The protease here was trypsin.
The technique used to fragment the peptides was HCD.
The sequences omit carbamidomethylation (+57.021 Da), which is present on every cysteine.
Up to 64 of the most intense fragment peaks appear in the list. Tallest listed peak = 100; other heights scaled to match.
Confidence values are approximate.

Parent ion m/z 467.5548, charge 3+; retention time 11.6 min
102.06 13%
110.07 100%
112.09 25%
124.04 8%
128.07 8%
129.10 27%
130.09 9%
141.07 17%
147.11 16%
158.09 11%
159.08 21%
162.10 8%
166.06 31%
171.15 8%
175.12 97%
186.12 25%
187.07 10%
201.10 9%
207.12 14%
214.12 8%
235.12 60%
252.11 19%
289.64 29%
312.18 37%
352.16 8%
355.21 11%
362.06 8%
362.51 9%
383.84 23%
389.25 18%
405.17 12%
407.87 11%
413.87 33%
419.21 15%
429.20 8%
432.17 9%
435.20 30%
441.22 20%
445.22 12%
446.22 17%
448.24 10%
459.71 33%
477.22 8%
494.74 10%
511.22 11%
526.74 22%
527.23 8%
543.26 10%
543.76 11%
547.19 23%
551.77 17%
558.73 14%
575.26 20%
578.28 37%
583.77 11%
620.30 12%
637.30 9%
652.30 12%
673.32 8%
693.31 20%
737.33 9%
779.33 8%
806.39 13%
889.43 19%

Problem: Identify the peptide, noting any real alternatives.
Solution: PHNVM(+15.99)IDHEHR
ID confidence: 99%

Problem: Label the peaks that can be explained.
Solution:
- 110.07: imm. H
- 175.12: y1
- 235.12: b2
- 578.28: y4
- 312.18: y2
- 435.20: y10³⁺
- 289.64: y4²⁺
- 112.09: imm. R-NH3
- 186.12: internal NV-CO
- 441.22: y3
- 693.31: y5
- 575.26: y9-NH3²⁺
- 252.11: internal HN
- 889.43: y7-CH4SO
- 446.22: prec-CH4SO³⁺
- 551.77: y9-CH4SO²⁺
- 207.12: a2
- 102.06: imm. E
- 806.39: y6
- 652.30: y10²⁺
- 445.22: y7-CH4SO²⁺
- 620.30: y10-CH4SO²⁺
- 158.09: y1-NH3
- 583.77: y9²⁺
- 448.24: b4
- 214.12: internal NV
- 477.22: y7²⁺